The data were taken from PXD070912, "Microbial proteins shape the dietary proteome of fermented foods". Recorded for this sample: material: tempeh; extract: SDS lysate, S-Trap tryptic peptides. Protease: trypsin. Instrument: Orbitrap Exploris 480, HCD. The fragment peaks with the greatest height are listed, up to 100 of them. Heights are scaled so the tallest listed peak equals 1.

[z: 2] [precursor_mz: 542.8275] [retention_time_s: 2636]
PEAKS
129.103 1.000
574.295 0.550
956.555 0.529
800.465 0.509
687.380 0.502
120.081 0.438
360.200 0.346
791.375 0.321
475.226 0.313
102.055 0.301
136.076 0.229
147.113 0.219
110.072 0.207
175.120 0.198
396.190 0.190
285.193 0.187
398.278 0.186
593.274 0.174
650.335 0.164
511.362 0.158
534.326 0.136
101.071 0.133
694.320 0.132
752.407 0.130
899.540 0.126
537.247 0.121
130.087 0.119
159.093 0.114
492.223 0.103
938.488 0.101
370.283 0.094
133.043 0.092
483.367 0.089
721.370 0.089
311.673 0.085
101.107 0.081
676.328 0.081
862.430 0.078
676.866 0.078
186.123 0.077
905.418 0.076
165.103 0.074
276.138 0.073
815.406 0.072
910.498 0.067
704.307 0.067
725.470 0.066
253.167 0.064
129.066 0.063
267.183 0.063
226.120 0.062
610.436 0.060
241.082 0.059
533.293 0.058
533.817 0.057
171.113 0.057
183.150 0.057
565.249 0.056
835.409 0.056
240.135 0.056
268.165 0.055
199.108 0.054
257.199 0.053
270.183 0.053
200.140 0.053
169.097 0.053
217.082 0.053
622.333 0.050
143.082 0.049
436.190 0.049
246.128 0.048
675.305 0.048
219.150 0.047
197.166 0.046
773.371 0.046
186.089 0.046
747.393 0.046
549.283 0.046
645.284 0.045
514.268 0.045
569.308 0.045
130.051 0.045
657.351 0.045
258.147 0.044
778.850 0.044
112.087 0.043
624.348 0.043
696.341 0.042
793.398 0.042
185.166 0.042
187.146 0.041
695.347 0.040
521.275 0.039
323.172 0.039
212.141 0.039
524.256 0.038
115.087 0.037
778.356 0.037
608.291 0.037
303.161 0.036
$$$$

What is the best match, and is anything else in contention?
KGVLIVN[Deamidated]NAR (0.99)

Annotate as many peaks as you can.
175.120: y1 +R | 360.200: y3 +NA | 475.226: y4 +N[Deamidated] | 574.295: y5 +V | 687.380: y6 +I | 800.465: y7 +L | 899.540: y8 +V | 956.555: y9 +G | 186.123: b2 +KG | 285.193: b3 +V | 398.278: b4 +L | 511.362: b5 +I | 610.436: b6 +V | 169.097: b2-NH3 | 267.183: b3-H2O | 268.165: b3-NH3 | 101.107: a1 | 257.199: a3 | 370.283: a4 | 483.367: a5 | 270.183: internal GVL | 112.087: R-NH3 immonium

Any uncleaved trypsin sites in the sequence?
The sequence shows 1: after K1.

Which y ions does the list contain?
y1, y3, y4, y5, y6, y7, y8 and y9.